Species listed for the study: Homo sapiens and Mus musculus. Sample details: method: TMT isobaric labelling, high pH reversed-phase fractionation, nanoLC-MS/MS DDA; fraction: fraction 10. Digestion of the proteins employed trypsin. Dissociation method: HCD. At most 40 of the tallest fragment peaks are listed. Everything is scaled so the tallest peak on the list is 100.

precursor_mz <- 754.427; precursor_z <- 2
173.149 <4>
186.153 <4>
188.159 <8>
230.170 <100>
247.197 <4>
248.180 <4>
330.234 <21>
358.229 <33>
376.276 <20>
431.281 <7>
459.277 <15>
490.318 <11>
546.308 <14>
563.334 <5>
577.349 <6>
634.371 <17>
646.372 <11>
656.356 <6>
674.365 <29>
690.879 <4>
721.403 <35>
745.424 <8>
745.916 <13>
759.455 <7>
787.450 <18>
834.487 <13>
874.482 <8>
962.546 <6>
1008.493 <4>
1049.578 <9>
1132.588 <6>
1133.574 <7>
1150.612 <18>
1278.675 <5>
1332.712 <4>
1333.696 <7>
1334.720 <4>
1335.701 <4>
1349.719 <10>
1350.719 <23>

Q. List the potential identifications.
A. [TMT6plex]-QTSQISGSNK[TMT6plex], probability 0.99

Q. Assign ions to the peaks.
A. tag ion = 230.17 | a1+ = 330.23 | b1+ = 358.23 | y1+ = 376.28 | a2+ = 431.28 | b2+ = 459.28 | y2+ = 490.32 | b3+ = 546.31 | y3+ = 577.35 | y4+ = 634.37 | a4+ = 646.37 | b4-H2O+ = 656.36 | b4+ = 674.37 | y5+ = 721.40 | precursor-H2O++ = 745.42 | precursor-NH3++ = 745.92 | a5+ = 759.46 | b5+ = 787.45 | y6+ = 834.49 | b6+ = 874.48 | y7+ = 962.55 | y8+ = 1049.58 | b9+ = 1132.59

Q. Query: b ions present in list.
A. b1, b2, b3, b4, b5, b6 and b9.

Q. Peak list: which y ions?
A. y1, y2, y3, y4, y5, y6, y7 and y8.

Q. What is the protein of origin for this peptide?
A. Adenomatous polyposis coli protein (Apc, Q61315, Mus musculus), residues 2288 to 2297.

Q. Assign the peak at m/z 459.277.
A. Identity of m/z 459.277: b2+ - the first 2 residues (QT), charge 1+.